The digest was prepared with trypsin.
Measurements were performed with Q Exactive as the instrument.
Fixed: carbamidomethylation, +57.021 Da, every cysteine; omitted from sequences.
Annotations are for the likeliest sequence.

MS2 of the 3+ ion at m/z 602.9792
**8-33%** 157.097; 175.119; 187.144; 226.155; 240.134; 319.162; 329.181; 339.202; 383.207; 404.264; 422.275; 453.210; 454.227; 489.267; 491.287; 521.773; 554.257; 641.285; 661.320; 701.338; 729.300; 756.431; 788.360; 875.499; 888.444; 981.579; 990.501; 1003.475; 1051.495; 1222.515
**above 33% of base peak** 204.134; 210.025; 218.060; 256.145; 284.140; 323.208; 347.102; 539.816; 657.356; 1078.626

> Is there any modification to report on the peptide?
Nope.

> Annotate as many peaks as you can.
y2 204.134, b2 218.060, internal PK 226.155, internal PAA 240.134, internal PW-CO 256.145, internal PW 284.140, y3 319.162, internal PPK 323.208, y7^2+ 329.181, internal VPAA 339.202, b3 347.102, internal PWV 383.207, internal VPPK 422.275, internal PAAVD 454.227, y5 489.267, y10^2+ 491.287, y11^2+ 539.816, y7 657.356, b6 729.300, y8 756.431, y10 981.579, b9 1051.495, y11 1078.626

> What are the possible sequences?
CGEPWVPPKVPAAVDGK [0.99]

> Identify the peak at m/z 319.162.
m/z 319.162 is due to y3, that is, the last 3 residues (DGK), charge 1+.